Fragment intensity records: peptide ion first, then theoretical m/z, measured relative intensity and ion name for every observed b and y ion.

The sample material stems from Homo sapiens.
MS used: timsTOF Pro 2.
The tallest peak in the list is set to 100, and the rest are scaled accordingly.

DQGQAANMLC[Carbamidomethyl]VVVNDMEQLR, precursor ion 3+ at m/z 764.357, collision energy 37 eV
244.093[60](b2) 301.114[73](b3) 416.262[61](y3) 429.173[58](b4) 502.745[100](y8++)
545.304[40](y4) 552.279[78](y9++) 571.247[54](b6) 676.345[83](y5) 685.290[33](b7)
791.372[48](y6) 816.331[53](b8) 905.415[91](y7) 929.415[54](b9) 1004.483[45](y8)
1088.519[97](y19++) 1089.445[25](b10) 1103.551[55](y9) 1188.514[31](b11) 1202.620[36](y10)
1362.650[40](y11)

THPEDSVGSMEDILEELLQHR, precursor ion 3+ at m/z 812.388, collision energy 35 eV
239.114[40](b2) 333.706[100](y5++) 440.236[38](y3) 553.320[33](y4) 580.236[31](b5)
666.405[38](y5) 667.268[38](b6) 756.338[69](b14++) 766.337[44](b7) 795.447[52](y6)
823.358[39](b8) 924.490[16](y7) 1037.574[4](y8) 1099.026[68](y19++) 1150.658[32](y9)
1170.473[34](b11) 1285.500[34](b12)

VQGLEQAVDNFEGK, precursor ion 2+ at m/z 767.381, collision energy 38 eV
228.134[37](b2) 285.156[70](b3) 333.177[58](y3) 398.240[51](b4) 480.245[36](y4)
527.282[33](b5) 594.288[86](y5) 655.341[20](b6) 709.315[100](y6) 726.378[23](b7)
808.384[70](y7) 825.446[31](b8) 879.421[87](y8) 940.473[7](b9) 1007.479[45](y9)
1054.516[21](b10) 1136.522[64](y10) 1201.585[30](b11) 1249.606[27](y11) 1306.627[48](y12)
1330.627[12](b12)

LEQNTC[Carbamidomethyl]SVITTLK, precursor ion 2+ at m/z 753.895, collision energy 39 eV
260.197[66](y2) 361.245[36](y3) 371.193[67](b3) 462.292[65](y4) 575.376[56](y5)
586.283[62](b5) 674.445[55](y6) 746.314[38](b6) 761.477[100](y7) 921.507[71](y8)
932.414[59](b8) 1022.555[42](y9) 1045.498[36](b9) 1136.598[46](y10) 1264.657[26](y11)

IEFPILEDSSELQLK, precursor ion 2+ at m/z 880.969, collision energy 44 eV
390.202[99](b3) 487.255[76](b4) 501.340[52](y4) 600.339[74](b5) 713.423[73](b6)
717.414[78](y6) 804.446[57](y7) 842.466[69](b7) 919.473[56](y8) 1048.516[84](y9)
1161.600[100](y10) 1274.684[15](y11) 1371.737[51](y12) 1518.805[41](y13)

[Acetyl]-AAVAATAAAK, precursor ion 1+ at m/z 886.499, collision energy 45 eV
355.198[100](b4) 360.224[69](y4) 461.272[54](y5) 527.282[33](b6) 598.320[54](b7)
669.357[86](b8) 702.414[40](y8)

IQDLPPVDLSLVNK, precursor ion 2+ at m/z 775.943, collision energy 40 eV
357.177[100](b3) 470.261[8](b4) 473.308[12](y4) 560.340[17](y5) 567.314[18](b5)
664.366[17](b6) 788.451[22](y7) 887.520[19](y8) 984.572[26](y9) 1081.625[49](y10)
1309.736[11](y12)

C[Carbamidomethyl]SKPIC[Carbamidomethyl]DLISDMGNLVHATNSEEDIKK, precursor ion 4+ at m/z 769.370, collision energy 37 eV
275.208[37](y2) 373.670[32](b6++) 376.165[19](b3) 388.292[15](y3) 431.183[100](b7++)
473.218[27](b4) 487.725[36](b8++) 544.267[37](b9++) 586.302[18](b5) 632.361[17](y5)
799.413[34](y14++) 827.923[21](y15++) 848.436[31](y7) 861.359[16](b7) 893.444[41](y16++)
950.957[41](y17++) 974.443[34](b8) 994.473[39](y18++) 1051.015[18](y19++) 1063.527[33](y9)
1134.564[12](y10) 1271.623[25](y11)

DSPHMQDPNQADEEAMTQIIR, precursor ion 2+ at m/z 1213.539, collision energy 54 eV
437.178[54](b4) 568.218[100](b5) 811.304[86](b7) 1090.556[72](y9) 1205.583[38](y10)
1594.607[47](b14)

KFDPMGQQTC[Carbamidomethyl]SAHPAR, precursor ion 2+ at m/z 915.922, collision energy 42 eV
343.209[100](y3) 391.198[69](b3) 480.268[58](y4) 488.250[35](b4) 619.291[23](b5)
798.368[29](y7) 899.415[29](y8) 932.429[38](b8) 1027.474[11](y9) 1155.532[25](y10)
1351.577[36](b12) 1440.647[37](y13)

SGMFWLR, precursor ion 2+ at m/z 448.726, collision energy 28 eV
474.282[35](y3) 609.249[27](b5) 621.351[100](y4) 752.391[16](y5) 809.413[29](y6)

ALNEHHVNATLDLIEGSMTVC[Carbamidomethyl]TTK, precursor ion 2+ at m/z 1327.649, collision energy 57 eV
349.208[33](y3) 428.214[67](b4) 509.239[71](y4) 565.273[79](b5) 608.307[64](y5)
709.355[59](y6) 801.400[59](b7) 840.395[41](y7) 984.449[100](y9) 986.480[73](b9)
1113.491[33](y10)

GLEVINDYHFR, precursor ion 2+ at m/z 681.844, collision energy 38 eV
300.155[45](b3) 322.187[19](y2) 399.224[51](b4) 459.246[30](y3) 622.310[63](y4)
737.337[39](y5) 741.378[22](b7) 851.379[82](y6) 904.441[13](b8) 964.464[100](y7)
1063.532[12](y8) 1192.575[15](y9)

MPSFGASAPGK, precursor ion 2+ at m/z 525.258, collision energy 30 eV
301.187[77](y3) 316.133[42](b3) 372.224[36](y4) 459.256[32](y5) 530.293[45](y6)
587.315[100](y7) 591.260[58](b6) 734.383[33](y8) 749.329[43](b8) 821.415[52](y9)
918.468[5](y10)